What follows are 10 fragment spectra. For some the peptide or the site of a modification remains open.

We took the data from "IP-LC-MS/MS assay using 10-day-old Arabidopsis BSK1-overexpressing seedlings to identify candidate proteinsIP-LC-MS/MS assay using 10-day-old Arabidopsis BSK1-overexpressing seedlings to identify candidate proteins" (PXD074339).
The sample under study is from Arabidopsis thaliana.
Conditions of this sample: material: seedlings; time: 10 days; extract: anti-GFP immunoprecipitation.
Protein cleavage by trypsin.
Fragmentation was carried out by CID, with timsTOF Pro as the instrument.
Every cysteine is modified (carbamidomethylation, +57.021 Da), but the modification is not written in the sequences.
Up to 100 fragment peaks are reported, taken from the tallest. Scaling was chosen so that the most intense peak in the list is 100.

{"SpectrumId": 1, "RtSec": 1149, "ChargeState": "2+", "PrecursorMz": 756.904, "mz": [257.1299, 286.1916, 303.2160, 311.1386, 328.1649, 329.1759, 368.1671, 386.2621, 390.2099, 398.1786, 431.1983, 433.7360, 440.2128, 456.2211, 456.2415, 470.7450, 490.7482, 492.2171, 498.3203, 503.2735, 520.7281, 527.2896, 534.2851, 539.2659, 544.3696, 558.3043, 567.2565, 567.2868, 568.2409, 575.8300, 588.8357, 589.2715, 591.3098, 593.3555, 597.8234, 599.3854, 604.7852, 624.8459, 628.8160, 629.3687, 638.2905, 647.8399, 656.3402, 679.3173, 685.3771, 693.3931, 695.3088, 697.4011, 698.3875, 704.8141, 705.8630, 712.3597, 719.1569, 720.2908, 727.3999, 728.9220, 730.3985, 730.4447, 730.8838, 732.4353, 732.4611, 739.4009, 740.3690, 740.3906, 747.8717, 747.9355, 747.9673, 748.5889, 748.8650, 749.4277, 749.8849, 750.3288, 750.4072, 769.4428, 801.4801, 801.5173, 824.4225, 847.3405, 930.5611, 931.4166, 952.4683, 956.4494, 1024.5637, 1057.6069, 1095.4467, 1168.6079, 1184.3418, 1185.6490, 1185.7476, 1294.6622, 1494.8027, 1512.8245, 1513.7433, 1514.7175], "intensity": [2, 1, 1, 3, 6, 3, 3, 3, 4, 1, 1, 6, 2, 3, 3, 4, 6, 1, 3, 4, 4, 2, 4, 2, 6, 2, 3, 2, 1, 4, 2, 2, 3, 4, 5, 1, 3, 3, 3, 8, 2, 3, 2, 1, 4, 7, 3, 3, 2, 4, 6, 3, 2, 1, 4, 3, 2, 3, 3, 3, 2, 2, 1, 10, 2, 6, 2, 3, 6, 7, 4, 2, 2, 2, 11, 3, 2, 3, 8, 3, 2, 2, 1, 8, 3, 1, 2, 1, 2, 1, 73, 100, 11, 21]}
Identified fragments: 303.2160 is y2, 544.3696 is y4, 730.4447 is y5, 801.4801 is y6, 1057.6069 is y8, 1185.6490 is y9, 257.1299 is b2, 328.1649 is b3, 456.2211 is b4, 286.1916 is y2-NH3, 311.1386 is b3-NH3, 567.2565 is b5-NH3, 695.3088 is b6-NH3, 1512.8245 is p
Best hit: QQAQQQAWLQKR [good, 90%]
PTMs: none | Formula: C65H105N23O19 | Measured neutral mass: 1511.793 Da

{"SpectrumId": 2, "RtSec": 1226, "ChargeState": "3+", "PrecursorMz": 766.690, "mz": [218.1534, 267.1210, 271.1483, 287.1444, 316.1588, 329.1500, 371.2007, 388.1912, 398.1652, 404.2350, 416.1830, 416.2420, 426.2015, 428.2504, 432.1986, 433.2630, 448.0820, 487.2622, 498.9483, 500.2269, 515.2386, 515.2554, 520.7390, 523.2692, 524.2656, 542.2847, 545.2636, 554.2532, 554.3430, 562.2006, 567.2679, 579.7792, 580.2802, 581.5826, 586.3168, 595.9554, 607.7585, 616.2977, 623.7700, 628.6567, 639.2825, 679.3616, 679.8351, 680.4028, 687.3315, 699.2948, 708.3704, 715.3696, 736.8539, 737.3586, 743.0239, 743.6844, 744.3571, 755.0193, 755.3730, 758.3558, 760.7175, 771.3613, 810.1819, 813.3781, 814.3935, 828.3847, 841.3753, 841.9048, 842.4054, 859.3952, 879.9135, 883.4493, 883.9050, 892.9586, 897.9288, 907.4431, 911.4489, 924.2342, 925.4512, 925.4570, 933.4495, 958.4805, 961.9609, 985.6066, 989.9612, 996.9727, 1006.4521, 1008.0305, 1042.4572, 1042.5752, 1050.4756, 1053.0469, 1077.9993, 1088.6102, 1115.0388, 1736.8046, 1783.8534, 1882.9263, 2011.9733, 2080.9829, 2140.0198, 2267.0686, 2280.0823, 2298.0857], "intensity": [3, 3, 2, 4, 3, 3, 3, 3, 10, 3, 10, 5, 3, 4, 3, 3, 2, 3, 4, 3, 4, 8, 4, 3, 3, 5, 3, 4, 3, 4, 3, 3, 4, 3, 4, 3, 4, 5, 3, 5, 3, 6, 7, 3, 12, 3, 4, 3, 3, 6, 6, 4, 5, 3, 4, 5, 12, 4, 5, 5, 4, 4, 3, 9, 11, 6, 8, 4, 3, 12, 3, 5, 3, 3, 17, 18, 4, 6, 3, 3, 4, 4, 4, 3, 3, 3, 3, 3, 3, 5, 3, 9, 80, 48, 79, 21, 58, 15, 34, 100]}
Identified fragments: 218.1534 is y2, 271.1483 is y5^2, 828.3847 is y8, 925.4512 is y9, 520.7390 is y10^2, 813.3781 is y15^2, 841.9048 is y16^2, 1783.8534 is y17, 1882.9263 is y18, 2011.9733 is y19, 1006.4521 is y19^2, 2140.0198 is y21, 743.0239 is y22^3, 287.1444 is b4, 416.1830 is b5, 515.2386 is b6, 616.2977 is b7, 687.3315 is b14^2, 771.3613 is b16^2, 2080.9829 is b21, 316.1588 is y3-NH3, 523.2692 is y5-H2O, 907.4431 is y9-H2O, 883.9050 is y17-NH3^2, 933.4495 is y18-NH3^2, 398.1652 is b5-H2O, 2298.0857 is p, 842.4054 is y16^2+i
Best hit: ASGAEVTGNLRDSDPAESHADAK [firm, 99%]
PTMs: none | Formula: C92H148N30O39 | Measured neutral mass: 2297.048 Da

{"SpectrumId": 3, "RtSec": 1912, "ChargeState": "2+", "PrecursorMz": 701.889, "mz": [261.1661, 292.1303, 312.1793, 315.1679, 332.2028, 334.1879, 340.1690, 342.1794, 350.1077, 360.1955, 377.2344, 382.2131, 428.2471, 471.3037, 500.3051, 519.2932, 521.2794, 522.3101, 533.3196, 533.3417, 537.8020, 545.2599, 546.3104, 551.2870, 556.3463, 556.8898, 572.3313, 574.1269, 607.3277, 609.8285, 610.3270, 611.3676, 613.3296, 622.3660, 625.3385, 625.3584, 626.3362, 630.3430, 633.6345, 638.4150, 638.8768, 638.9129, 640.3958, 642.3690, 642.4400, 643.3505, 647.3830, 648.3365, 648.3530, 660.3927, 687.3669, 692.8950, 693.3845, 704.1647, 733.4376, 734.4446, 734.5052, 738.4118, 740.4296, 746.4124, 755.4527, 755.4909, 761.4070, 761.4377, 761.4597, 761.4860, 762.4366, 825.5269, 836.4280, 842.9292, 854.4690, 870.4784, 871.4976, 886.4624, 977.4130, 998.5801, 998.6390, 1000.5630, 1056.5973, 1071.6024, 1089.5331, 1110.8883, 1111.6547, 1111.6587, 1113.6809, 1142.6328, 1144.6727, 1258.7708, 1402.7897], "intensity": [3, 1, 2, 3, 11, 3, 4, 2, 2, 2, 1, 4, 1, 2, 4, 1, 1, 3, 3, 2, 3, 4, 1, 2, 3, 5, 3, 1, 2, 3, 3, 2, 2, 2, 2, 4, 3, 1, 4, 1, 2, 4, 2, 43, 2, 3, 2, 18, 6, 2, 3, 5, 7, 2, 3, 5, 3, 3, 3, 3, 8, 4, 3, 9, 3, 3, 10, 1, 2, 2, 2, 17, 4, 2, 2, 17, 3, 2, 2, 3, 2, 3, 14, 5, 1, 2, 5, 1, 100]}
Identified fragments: 332.2028 is y3, 642.3690 is y6, 755.4527 is y7, 870.4784 is y8, 998.5801 is y9, 1111.6547 is y10, 292.1303 is b3, 533.3196 is b5, 648.3365 is b6, 761.4070 is b7, 1071.6024 is b10, 1142.6328 is b11, 315.1679 is y3-NH3, 625.3385 is y6-NH3, 738.4118 is y7-NH3, 630.3430 is b6-H2O, 733.4376 is a7, 692.8950 is p-H2O^2, 693.3845 is p-NH3^2, 1402.7897 is p, 382.2131 is internal PNVA
Best hit: GAYLKDIPNVANK [firm, 99%]
PTMs: none | Formula: C63H103N17O19 | Measured neutral mass: 1401.763 Da

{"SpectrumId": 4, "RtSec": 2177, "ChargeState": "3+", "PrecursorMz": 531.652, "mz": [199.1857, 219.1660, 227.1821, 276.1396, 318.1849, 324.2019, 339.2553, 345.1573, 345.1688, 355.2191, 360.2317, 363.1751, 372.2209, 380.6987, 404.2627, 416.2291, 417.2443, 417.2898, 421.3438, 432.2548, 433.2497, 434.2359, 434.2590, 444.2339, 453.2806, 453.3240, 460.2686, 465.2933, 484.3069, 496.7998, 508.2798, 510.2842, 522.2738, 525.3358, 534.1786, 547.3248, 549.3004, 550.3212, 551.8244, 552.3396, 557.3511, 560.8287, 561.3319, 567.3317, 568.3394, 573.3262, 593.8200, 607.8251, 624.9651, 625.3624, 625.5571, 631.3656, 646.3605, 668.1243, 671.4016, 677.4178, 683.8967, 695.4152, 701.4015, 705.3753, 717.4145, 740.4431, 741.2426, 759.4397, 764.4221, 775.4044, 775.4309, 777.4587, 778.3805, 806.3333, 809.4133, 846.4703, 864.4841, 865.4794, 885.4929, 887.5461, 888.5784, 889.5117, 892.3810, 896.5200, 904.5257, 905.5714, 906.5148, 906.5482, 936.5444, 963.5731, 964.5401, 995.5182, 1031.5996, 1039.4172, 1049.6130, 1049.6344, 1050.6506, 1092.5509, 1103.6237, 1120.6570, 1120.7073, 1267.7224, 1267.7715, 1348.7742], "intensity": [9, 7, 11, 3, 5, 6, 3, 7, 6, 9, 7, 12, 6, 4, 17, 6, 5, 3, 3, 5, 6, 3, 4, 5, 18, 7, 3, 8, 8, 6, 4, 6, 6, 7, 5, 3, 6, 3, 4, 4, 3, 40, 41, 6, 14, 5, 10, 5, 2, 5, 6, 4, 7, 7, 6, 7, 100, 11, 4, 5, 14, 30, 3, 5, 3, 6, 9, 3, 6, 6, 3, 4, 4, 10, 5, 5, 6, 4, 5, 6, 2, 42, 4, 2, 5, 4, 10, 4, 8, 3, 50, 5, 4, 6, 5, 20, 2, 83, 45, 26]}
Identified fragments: 695.4152 is y5, 453.2806 is y7^2, 496.7998 is y8^2, 1049.6130 is y9, 1120.6570 is y10, 560.8287 is y10^2, 1267.7224 is y11, 683.8967 is y12^2, 740.4431 is y13^2, 227.1821 is b2, 887.5461 is y7-H2O, 1031.5996 is y9-H2O, 1103.6237 is y10-NH3, 551.8244 is y10-H2O^2, 625.3624 is y11-H2O^2, 1348.7742 is y12-H2O, 199.1857 is a2, 276.1396 is internal FAG, 318.1849 is internal VFA, 360.2317 is internal IVF, 561.3319 is y10^2+i
Best hit: IIVFAGSPIKYEKK [firm, 99%]
PTMs: none | Formula: C77H125N17O19 | Measured neutral mass: 1591.934 Da

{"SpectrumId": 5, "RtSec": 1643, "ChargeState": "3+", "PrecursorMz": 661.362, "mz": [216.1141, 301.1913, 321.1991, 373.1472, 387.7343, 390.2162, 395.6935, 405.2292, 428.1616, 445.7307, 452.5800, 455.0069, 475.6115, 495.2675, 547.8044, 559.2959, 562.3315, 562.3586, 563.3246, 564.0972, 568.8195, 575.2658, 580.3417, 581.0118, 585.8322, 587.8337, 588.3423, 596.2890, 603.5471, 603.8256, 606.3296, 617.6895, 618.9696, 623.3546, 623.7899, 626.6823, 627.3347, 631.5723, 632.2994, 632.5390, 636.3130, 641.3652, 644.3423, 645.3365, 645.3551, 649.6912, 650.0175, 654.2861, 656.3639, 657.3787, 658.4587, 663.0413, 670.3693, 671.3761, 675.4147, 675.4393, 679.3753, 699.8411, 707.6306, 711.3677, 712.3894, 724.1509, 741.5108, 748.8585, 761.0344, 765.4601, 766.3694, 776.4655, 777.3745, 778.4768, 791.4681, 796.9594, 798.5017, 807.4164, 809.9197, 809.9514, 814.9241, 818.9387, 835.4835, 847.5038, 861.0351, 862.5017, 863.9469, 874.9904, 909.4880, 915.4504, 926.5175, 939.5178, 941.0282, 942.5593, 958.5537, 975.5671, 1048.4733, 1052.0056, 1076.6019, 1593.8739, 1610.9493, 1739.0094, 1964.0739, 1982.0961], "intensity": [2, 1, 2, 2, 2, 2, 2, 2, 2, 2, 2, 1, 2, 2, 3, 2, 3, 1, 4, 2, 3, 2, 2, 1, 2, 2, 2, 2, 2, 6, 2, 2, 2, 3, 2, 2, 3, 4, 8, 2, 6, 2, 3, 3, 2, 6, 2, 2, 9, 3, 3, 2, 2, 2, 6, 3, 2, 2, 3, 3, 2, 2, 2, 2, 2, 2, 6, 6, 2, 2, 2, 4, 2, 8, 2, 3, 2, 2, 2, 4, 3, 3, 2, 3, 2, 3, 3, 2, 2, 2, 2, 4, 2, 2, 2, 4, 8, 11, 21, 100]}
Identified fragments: 562.3315 is y6, 675.4147 is y7, 776.4655 is y8, 847.5038 is y9, 975.5671 is y10, 1076.6019 is y11, 588.3423 is y12^2, 1610.9493 is y16, 1739.0094 is y17, 580.3417 is y17^3, 623.3546 is y18^3, 670.3693 is b6, 807.4164 is b7, 603.8256 is b11^2, 874.9904 is b17^2, 495.2675 is b9-H2O^2, 559.2959 is b10-H2O^2, 645.3365 is b12-H2O^2, 809.9197 is b16-NH3^2, 909.4880 is b18-H2O^2, 1982.0961 is p
Best hit: NEQGKIHVTQATLGTGLSK [good, 90%]
PTMs: none | Formula: C84H144N26O29 | Measured neutral mass: 1981.064 Da

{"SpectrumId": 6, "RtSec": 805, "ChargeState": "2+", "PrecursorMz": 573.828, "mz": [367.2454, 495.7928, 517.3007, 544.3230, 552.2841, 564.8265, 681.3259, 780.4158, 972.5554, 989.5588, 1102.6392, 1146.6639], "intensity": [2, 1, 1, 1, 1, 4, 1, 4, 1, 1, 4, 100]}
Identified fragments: 780.4158 is y8, 367.2454 is b3, 972.5554 is b10, 564.8265 is p-H2O^2
Best hit: IPRVPGGGTHR [tentative, 60%]
Measured neutral mass: 1145.641 Da

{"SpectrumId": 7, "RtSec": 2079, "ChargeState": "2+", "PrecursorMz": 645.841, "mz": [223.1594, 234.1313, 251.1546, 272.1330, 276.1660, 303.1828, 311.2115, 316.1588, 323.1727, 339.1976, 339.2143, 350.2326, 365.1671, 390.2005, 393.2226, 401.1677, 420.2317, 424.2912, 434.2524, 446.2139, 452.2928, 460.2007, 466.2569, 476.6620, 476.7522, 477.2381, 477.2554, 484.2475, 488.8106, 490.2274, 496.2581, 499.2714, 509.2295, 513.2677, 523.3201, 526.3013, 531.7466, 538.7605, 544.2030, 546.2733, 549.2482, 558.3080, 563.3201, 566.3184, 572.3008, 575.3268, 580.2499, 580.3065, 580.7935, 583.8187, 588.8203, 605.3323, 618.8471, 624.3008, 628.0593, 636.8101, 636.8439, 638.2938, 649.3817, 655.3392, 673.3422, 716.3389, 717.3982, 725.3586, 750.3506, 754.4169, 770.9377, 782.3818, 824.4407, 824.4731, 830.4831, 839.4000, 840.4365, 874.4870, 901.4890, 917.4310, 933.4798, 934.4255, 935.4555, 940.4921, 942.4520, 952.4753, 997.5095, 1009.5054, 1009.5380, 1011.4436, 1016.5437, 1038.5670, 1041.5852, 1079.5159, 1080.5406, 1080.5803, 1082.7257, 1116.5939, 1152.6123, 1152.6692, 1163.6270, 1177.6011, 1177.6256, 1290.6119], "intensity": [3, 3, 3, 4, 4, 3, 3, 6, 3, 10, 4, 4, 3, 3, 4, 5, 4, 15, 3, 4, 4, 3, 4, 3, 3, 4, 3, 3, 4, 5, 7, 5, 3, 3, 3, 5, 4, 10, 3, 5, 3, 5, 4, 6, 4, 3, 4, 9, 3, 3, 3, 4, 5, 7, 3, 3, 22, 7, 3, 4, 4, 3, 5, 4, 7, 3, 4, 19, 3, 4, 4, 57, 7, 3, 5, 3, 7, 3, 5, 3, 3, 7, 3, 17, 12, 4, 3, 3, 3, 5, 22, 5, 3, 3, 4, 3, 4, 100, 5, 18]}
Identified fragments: 390.2005 is y3, 477.2381 is y4, 624.3008 is y5, 725.3586 is y6, 782.3818 is y7, 839.4000 is y8, 952.4753 is y9, 476.7522 is y9^2, 1009.5054 is y10, 1080.5406 is y11, 1177.6011 is y12, 339.1976 is b4, 452.2928 is b5, 566.3184 is b7, 901.4890 is b10, 460.2007 is y4-NH3, 935.4555 is y9-NH3, 496.2581 is y10-H2O^2, 580.3065 is y12-H2O^2, 580.7935 is y12-NH3^2, 649.3817 is b8-H2O, 997.5095 is b11-H2O, 311.2115 is a4, 636.8439 is p-H2O^2, 477.2554 is y9^2+i
Best hit: LPAGLGGTFSNEK [firm, 99%]
PTMs: none | Formula: C57H91N15O19 | Measured neutral mass: 1289.667 Da

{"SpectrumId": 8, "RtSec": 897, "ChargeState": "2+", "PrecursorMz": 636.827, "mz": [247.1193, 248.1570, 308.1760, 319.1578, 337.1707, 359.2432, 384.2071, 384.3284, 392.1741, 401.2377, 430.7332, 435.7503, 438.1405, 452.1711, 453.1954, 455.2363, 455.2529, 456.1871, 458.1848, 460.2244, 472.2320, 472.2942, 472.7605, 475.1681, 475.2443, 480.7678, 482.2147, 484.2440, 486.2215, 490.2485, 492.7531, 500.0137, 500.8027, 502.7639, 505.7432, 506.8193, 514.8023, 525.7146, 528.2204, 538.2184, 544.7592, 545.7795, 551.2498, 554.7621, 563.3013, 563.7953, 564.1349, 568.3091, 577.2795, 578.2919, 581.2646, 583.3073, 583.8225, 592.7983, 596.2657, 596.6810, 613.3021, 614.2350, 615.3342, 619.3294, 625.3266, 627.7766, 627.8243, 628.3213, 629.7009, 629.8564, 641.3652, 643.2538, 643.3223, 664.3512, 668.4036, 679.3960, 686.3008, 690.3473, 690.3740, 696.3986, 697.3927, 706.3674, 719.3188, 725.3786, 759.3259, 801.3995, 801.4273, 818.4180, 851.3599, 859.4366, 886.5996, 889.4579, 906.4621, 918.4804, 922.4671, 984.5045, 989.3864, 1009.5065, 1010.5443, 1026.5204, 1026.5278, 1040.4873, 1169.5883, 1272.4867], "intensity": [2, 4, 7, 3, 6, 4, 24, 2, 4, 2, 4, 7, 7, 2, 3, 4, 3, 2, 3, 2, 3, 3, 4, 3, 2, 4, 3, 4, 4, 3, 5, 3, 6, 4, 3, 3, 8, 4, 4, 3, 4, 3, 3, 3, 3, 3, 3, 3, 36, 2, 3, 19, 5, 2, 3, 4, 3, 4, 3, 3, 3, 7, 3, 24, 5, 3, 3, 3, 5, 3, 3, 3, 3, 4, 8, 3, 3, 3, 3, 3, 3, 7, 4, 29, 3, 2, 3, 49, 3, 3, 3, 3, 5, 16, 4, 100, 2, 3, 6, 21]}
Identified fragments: 889.4579 is y8, 1026.5204 is y9, 384.2071 is b3, 725.3786 is b6, 578.2919 is y10-H2O^2, 627.8243 is p-H2O^2, 628.3213 is p-NH3^2
Best hit: VFHNVQSASQR [tentative, 55%]
Measured neutral mass: 1271.639 Da

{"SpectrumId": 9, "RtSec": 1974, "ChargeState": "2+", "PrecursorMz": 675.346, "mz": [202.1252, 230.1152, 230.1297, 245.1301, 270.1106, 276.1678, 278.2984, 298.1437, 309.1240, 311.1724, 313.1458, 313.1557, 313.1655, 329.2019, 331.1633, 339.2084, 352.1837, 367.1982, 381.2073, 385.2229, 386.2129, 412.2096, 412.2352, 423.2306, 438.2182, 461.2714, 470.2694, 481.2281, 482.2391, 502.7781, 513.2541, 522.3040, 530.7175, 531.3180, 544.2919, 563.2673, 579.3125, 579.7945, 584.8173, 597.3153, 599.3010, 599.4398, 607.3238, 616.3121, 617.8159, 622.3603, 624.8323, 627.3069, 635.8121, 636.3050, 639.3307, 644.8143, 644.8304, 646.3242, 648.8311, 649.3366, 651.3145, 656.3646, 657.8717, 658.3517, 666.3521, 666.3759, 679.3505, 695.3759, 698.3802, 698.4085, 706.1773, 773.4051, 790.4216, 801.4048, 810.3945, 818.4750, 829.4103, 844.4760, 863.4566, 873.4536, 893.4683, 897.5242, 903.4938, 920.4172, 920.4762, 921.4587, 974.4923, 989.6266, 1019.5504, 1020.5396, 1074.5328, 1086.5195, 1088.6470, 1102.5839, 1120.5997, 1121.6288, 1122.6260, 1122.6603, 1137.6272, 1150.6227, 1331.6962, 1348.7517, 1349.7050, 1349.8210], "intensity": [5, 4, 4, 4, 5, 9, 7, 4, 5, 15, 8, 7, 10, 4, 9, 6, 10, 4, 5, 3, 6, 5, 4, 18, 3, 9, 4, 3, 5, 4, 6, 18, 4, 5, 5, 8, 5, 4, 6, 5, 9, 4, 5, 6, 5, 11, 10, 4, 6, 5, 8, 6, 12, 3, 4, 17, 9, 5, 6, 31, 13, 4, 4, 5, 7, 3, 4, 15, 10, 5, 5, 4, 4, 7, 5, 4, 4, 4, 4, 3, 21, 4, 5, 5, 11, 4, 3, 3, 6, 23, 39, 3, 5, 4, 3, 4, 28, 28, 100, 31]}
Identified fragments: 423.2306 is y3, 522.3040 is y4, 773.4051 is y6, 920.4762 is y7, 1019.5504 is y8, 1120.5997 is y9, 624.8323 is y10^2, 230.1152 is b2, 331.1633 is b3, 1074.5328 is b9, 1102.5839 is y9-H2O, 616.3121 is y10-NH3^2, 313.1557 is b3-H2O, 810.3945 is b7-H2O, 202.1252 is a2, 666.3521 is p-H2O^2, 1349.7050 is p, 513.2541 is internal HVFE
Best hit: TQTVFNHVFEK [firm, 99%]
PTMs: none | Formula: C62H92N16O18 | Measured neutral mass: 1348.677 Da

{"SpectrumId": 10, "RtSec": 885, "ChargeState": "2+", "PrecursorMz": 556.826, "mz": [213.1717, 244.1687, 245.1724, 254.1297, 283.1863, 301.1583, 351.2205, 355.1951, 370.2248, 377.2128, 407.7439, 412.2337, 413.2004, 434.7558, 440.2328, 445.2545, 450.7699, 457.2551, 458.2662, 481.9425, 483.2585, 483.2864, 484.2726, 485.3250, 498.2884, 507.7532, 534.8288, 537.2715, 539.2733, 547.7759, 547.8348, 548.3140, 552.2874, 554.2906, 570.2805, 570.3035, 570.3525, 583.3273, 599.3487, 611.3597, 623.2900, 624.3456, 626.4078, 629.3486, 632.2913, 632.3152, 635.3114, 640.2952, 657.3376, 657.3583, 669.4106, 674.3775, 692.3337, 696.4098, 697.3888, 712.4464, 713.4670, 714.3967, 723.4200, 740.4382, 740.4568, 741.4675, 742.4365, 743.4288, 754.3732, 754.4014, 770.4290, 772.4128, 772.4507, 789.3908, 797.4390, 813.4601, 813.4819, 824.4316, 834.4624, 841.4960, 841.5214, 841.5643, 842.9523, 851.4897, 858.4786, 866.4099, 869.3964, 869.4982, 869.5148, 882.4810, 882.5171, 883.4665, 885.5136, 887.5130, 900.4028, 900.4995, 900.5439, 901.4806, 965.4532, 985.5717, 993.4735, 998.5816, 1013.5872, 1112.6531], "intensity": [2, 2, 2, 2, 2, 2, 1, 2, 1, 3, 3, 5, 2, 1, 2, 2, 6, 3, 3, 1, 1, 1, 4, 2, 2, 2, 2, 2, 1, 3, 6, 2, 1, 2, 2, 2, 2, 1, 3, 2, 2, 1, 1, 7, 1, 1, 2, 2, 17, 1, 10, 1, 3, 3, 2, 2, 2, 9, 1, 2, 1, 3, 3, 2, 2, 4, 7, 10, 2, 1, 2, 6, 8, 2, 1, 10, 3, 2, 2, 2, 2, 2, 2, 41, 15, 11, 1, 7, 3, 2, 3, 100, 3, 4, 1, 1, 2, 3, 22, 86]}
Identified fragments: 244.1687 is y2, 714.3967 is y6, 813.4601 is y7, 900.4995 is y8, 1013.5872 is y9, 669.4106 is b6, 740.4382 is b7, 869.4982 is b8, 355.1951 is y3-H2O, 583.3273 is y5-NH3, 882.4810 is y8-H2O, 883.4665 is y8-NH3, 498.2884 is y9-H2O^2, 723.4200 is b7-NH3, 851.4897 is b8-H2O, 841.4960 is a8, 548.3140 is p-NH3^2, 1112.6531 is p, 370.2248 is internal VNR, 457.2551 is internal SVNR
Best hit: VISVNRAEPK [firm, 99%]
PTMs: none | Formula: C48H85N15O15 | Measured neutral mass: 1111.637 Da